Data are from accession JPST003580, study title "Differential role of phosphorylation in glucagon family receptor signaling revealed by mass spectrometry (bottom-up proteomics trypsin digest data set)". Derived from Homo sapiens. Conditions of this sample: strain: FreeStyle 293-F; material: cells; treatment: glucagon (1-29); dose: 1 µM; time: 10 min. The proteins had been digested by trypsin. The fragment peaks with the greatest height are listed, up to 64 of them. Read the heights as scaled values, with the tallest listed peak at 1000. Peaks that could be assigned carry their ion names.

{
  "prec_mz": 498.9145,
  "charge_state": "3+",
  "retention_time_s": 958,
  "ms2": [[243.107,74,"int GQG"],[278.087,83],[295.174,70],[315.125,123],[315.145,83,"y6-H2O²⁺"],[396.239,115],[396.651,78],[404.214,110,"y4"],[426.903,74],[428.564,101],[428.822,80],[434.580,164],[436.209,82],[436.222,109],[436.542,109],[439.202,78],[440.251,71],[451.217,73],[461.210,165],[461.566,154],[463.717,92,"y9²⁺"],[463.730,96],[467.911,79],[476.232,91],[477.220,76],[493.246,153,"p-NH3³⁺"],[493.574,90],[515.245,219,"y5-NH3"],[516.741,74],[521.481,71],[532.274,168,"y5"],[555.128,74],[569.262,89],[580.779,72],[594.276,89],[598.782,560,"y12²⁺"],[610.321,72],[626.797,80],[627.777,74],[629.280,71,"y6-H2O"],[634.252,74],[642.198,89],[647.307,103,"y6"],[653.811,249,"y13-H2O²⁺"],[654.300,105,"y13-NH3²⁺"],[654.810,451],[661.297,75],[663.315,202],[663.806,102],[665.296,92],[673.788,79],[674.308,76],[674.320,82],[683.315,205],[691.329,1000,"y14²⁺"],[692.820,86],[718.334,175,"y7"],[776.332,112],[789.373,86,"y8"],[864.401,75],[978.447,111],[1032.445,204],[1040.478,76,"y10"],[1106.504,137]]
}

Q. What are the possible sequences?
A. LGQGVNHAADQAGKE (99%)

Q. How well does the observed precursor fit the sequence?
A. From the calculated m/z, 498.9147, an error of -0.4 ppm follows.

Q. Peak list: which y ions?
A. y4, y5, y6, y7, y8, y9, y10, y12 and y14.